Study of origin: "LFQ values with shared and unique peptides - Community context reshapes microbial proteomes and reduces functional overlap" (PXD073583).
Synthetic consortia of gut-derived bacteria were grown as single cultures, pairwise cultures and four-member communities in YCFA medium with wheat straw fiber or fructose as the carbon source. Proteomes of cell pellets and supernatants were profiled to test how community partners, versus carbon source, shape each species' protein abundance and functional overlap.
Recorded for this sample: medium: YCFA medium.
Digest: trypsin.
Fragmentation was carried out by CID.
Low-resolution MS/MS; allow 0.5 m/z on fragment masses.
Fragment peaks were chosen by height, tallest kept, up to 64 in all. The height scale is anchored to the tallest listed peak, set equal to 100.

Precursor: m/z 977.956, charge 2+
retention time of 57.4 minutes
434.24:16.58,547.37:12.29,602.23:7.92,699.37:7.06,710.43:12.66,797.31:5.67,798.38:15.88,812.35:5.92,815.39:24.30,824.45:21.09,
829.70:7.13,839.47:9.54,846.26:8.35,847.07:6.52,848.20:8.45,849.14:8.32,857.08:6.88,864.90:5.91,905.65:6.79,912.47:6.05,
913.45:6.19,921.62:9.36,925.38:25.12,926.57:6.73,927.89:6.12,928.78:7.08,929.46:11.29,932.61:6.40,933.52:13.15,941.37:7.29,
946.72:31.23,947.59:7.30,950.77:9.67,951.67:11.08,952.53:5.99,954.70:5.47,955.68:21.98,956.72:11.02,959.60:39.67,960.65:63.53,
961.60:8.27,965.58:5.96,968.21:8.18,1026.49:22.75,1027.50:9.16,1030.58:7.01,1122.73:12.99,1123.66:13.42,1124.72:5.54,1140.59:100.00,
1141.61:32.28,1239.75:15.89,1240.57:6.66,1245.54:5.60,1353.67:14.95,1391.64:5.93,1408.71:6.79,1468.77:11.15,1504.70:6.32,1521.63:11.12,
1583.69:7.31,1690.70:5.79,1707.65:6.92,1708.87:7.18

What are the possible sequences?
LEEDDNVNTTNYLWTK
Confidence: very high, 99%

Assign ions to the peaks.
434.24 y3, 547.37 y4, 602.23 b5, 699.37 b6-17, 710.43 y5, 797.31 b7-18, 798.38 b7-17, 815.39 b7, 824.45 y6, 857.08 y14(2+), 921.62 y15(2+), 925.38 y7, 926.57 y7 isotope, 929.46 b8, 1026.49 y8, 1027.50 y8 isotope, 1030.58 b9, 1123.66 y9-17, 1124.72 y9-17 isotope, 1140.59 y9, 1141.61 y9 isotope, 1239.75 y10, 1240.57 y10 isotope, 1245.54 b11, 1353.67 y11, 1391.64 b12-17, 1408.71 b12, 1468.77 y12, 1504.70 b13-17, 1521.63 b13, 1583.69 y13, 1690.70 b14-17, 1707.65 b14

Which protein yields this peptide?
Dolichyl-phosphate-mannose-protein mannosyltransferase (SAMN02745229_02871, A0A1M6A3T1, Butyrivibrio fibrisolvens), residues 542 to 557.